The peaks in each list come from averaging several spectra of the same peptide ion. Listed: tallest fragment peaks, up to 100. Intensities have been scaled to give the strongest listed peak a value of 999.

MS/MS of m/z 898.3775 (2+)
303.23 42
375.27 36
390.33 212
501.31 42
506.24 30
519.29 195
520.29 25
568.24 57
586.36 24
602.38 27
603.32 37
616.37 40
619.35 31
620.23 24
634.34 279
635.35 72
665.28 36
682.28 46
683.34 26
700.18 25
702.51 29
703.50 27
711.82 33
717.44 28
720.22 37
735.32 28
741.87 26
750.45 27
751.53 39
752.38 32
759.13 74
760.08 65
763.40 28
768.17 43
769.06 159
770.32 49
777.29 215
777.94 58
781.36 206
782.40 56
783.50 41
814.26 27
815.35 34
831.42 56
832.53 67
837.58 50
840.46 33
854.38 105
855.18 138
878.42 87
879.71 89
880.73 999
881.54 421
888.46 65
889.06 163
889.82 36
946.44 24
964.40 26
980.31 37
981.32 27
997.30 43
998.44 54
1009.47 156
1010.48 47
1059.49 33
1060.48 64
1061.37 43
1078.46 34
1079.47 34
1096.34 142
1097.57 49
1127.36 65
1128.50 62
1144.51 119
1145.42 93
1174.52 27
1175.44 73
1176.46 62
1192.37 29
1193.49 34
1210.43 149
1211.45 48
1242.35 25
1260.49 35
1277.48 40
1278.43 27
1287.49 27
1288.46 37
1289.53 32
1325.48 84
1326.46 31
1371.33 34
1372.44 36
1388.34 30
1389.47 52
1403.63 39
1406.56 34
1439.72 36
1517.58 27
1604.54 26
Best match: ELNNDNSNNFDESQR [99%]
Elemental formula: C70H106N24O32
Explained intensity: 42%
Bonds covered: 11 of 14
Residues whose order the peaks leave open: E1-L2, Q14-R15
Peak assignments:
- 303.23: y2
- 390.33: y3
- 501.31: y4-H2O
- 519.29: y4
- 520.29: y4 isotope
- 568.24: b5-H2O
- 586.36: b5
- 616.37: y5-H2O
- 634.34: y5
- 635.35: y5 isotope
- 682.28: b6-H2O
- 700.18: b6
- 763.40: y6-H2O
- 770.32: b7-NH3
- 777.29: y13 2+
- 781.36: y6
- 782.40: y6 isotope
- 878.42: y7-NH3
- 889.06: p-H2O 2+
- 998.44: b9-NH3
- 1009.47: y8
- 1010.48: y8 isotope
- 1078.46: y9-H2O
- 1079.47: y9-NH3
- 1096.34: y9
- 1144.51: b10-H2O
- 1193.49: y10-NH3
- 1210.43: y10
- 1211.45: y10 isotope
- 1260.49: b11-NH3
- 1277.48: b11
- 1278.43: b11 isotope
- 1325.48: y11
- 1326.46: y11 isotope
- 1389.47: b12-NH3
- 1406.56: b12
- 1439.72: y12
- 1604.54: b14-NH3

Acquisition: The sample was taken from Plasmodium falciparum. Spectra were acquired by CID fragmentation. Expect fragment mass errors of up to 0.5 m/z.